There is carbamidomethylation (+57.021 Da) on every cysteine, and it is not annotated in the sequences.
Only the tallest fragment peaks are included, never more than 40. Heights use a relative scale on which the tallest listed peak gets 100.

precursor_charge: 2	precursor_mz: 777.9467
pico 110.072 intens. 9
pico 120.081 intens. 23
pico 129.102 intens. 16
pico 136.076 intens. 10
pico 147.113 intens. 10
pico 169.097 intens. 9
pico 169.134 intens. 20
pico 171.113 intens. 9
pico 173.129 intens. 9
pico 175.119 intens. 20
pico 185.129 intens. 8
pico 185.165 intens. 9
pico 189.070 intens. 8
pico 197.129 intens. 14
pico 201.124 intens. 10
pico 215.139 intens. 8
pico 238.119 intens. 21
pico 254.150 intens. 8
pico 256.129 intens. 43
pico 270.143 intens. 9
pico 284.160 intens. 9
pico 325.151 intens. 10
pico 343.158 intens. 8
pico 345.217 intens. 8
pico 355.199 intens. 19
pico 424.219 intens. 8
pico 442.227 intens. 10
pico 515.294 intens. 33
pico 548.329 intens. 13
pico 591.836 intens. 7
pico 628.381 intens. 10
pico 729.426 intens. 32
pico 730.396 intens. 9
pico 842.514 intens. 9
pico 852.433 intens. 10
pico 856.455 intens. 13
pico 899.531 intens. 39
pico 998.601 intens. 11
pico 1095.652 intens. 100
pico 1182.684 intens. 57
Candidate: ATTVSPVGITLPSVGR
Confidence in the match: confident
Molecular formula: C68H119N19O22; Matched intensity: 70%; Bonds covered: 9 of 15; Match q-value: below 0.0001; Protein's organism: Myxococcus xanthus; Order taken from the database: A1-V4, P12-G15
Annotation: y11+ (1095.652); y12+ (1182.684); b3-H2O+ (256.129); y9+ (899.531); y5+ (515.294); y7+ (729.426); y1+ (175.119); internal-PV-CO (169.134); b4-H2O+ (355.199); internal-PV (197.129); y11++ (548.329); y10+ (998.601); internal-TV (201.124); y6+ (628.381); b5-H2O+ (442.227); y8+ (842.514); internal-GI (171.113); internal-VSP (284.160); internal-TV-CO (173.129); internal-IT (215.139); internal-PVG (254.150)

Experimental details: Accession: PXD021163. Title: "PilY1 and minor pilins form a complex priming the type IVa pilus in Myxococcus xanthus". The sample is from Myxococcus xanthus DK 1622. Cells lysed in 2% SLS at 95 °C, reduced (TCEP), alkylated (iodoacetamide), acetone precipitated, trypsin digested, C18 desalted; nanoLC C18 120 min gradient on Q Exactive Plus, data-dependent MS/MS, label-free quantification (iBAQ). The protease here was trypsin.